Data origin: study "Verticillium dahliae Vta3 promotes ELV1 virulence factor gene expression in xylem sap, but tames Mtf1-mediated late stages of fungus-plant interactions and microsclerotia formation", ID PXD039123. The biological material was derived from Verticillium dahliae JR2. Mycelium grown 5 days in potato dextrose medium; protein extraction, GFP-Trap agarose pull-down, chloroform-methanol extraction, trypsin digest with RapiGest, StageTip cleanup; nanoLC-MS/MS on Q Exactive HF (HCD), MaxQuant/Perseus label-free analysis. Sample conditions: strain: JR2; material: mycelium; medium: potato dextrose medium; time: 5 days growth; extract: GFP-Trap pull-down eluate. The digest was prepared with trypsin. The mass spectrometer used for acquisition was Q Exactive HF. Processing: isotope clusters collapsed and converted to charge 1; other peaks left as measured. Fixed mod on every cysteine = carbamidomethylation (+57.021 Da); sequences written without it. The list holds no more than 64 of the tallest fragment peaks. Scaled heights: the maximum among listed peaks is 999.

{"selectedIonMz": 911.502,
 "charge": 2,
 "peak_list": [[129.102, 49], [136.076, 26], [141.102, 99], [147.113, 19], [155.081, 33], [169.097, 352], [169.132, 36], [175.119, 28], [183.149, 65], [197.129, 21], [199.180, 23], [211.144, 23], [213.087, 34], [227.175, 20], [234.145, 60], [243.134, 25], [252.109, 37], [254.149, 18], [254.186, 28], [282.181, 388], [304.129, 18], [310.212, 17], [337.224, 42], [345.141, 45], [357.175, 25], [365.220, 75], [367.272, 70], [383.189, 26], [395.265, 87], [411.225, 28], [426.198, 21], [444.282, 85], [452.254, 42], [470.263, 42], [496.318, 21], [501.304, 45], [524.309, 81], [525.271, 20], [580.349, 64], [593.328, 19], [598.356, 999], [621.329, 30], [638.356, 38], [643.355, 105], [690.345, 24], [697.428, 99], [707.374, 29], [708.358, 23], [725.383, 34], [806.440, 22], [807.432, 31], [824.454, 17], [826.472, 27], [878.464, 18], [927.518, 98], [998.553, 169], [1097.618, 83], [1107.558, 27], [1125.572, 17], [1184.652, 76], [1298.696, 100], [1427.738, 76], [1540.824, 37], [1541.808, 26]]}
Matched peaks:
147.113,y(1)
234.145,y(2)
444.282,y(4)
501.304,y(5)
598.356,y(6)
697.428,y(7)
826.472,y(8)
927.518,y(9)
998.553,y(10)
1097.618,y(11)
1184.652,y(12)
1298.696,y(13)
1427.738,y(14)
1540.824,y(15)
169.097,b(2)
282.181,b(3)
395.265,b(4)
524.309,b(5)
638.356,b(6)
725.383,b(7)
824.454,b(8)
1125.572,b(11)
129.102,y(1)-H2O
580.349,y(6)-H2O
621.329,b(6)-NH3
707.374,b(7)-H2O
708.358,b(7)-NH3
806.440,b(8)-H2O
807.432,b(8)-NH3
878.464,b(9)-NH3
1107.558,b(11)-H2O
141.102,a(2)
254.186,a(3)
367.272,a(4)
155.081,int. PG
169.132,int. VP-CO
183.149,int. PL-CO
197.129,int. VP
199.180,int. IL-CO
211.144,int. PL
227.175,int. IL
243.134,int. LE
254.149,int. VPG
357.175,int. LEN
365.220,int. PGPL
452.254,int. PGPLS
470.263,int. ILEN
Top candidate: PAILENSVATEVPGPLSK (prob. 99%)
Modifications: none | Elemental formula: C81H136N20O27 | Monoisotopic mass: 1820.9884 Da | Explained intensity: 88% | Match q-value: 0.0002 | Species: Verticillium dahliae | Neutral mass: 1820.989 Da | Order not shown by the fragments: P1-A2, P15-L16